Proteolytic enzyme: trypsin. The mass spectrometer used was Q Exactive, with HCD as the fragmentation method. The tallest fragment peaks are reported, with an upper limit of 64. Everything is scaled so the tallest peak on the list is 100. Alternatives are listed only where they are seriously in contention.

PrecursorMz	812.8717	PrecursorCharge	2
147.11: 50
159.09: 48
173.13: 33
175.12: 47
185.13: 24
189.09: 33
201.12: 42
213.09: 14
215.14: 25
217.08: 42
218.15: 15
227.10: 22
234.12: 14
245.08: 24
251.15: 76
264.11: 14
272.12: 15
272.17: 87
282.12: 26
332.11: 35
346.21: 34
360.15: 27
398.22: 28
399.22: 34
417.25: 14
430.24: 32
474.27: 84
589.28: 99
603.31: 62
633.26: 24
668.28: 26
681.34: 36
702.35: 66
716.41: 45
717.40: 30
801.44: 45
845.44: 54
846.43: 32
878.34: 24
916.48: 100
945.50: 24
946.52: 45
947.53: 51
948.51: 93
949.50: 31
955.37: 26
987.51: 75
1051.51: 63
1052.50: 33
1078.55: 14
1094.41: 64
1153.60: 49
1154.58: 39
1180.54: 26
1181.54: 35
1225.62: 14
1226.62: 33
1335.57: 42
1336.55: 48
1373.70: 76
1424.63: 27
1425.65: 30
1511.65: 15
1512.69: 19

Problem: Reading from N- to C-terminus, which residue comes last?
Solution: Arginine, symbol R.

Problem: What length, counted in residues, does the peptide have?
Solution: 14 residues in total.

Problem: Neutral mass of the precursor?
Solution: By the relation M = (m/z − 1.00728) × 2, M is 1623.729 Da.

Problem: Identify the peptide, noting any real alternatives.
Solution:
1. ISDEECFVLGMEPR [0.99]

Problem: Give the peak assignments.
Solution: 173.13 = a2, 175.12 = y1, 201.12 = b2, 272.17 = y2, 589.28 = y5, 702.35 = y6, 801.44 = y7, 948.51 = y8, 1051.51 = y9, 1180.54 = y10, 1181.54 = y10 iso1, 1335.57 = b12-H2O, 1424.63 = y12, 1511.65 = y13
Apparently also in the isolation window: SEDSTKDDTDLGALAAEIEGAGAAK, charge 3, m/z 812.39; its peaks: 147.11 = y1, 217.08 = b2, 218.15 = y2, 332.11 = b3, 346.21 = y4, 417.25 = y5, 474.27 = y6, 603.31 = y7, 878.34 = b8, 916.48 = y10, 987.51 = y11, 1094.41 = b10